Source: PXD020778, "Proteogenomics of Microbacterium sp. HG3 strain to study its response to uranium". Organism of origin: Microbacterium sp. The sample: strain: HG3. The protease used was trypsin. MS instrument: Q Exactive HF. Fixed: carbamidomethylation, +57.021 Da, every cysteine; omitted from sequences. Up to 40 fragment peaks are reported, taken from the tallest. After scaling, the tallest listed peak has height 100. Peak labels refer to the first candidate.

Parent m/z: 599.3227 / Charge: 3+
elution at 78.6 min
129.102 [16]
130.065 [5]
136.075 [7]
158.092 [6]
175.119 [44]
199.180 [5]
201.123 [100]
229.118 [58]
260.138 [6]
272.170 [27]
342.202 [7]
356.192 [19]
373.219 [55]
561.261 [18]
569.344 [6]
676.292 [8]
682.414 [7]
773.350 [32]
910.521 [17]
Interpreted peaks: 158.092 [y1-NH3], 175.119 [y1], 201.123 [a2], 229.118 [b2], 342.202 [b3], 561.261 [y4], 676.292 [y5], 773.350 [y6]
Best match: DLILGRLELPDEQER
Confidence: 99%
Calculated mass: 1794.9476 Da
Backbone bonds with an ion: 6 of 14
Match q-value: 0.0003
Observed mass: 1794.946 Da